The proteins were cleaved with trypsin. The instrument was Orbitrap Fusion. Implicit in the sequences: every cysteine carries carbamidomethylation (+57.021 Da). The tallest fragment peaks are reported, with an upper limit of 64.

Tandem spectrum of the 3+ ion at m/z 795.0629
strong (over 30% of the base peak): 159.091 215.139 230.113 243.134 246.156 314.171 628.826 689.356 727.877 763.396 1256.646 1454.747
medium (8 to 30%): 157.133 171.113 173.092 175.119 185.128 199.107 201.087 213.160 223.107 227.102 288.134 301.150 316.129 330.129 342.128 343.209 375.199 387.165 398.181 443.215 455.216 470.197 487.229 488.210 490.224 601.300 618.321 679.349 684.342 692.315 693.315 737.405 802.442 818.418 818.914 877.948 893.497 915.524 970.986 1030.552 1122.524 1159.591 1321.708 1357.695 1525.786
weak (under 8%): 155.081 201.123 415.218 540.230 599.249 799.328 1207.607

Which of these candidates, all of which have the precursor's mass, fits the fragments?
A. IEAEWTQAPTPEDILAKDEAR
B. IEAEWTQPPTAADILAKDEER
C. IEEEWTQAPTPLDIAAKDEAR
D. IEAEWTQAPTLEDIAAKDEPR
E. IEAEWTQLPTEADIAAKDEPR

Best fit: A
Counting the matched b and y ions gives 23 for A, 9 for B, 7 for C, 14 for D and 8 for E.

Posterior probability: 0.99
Peaks accounted for:
| m/z | ion |
|---|---|
| 157.133 | internal-LA-CO |
| 159.091 | imm. W |
| 171.113 | internal-PT-CO |
| 173.092 | internal-EA-CO |
| 175.119 | y1 |
| 185.128 | internal-LA |
| 199.107 | internal-PT |
| 201.087 | internal-EA |
| 215.139 | a2 |
| 227.102 | internal-PE |
| 230.113 | internal-TQ |
| 243.134 | b2 |
| 246.156 | y2 |
| 288.134 | internal-WT |
| 301.150 | y5-NH3(2+) |
| 314.171 | b3 |
| 316.129 | internal-EW |
| 330.129 | internal-EAE |
| 342.128 | internal-PED |
| 375.199 | y3 |
| 387.165 | internal-AEW |
| 415.218 | a4 |
| 443.215 | b4 |
| 455.216 | internal-PEDI |
| 487.229 | internal-WTQA |
| 488.210 | internal-AEWT |
| 490.224 | y4 |
| 540.230 | internal-PTPED |
| 618.321 | y5 |
| 628.826 | y11(2+) |
| 679.349 | y12(2+) |
| 689.356 | y6 |
| 727.877 | y13(2+) |
| 763.396 | y14(2+) |
| 802.442 | y7 |
| 818.418 | y15-H2O(2+) |
| 818.914 | y15-NH3(2+) |
| 877.948 | y16(2+) |
| 915.524 | y8 |
| 970.986 | y17(2+) |
| 1030.552 | y9 |
| 1159.591 | y10 |
| 1256.646 | y11 |
| 1357.695 | y12 |
| 1454.747 | y13 |
| 1525.786 | y14 |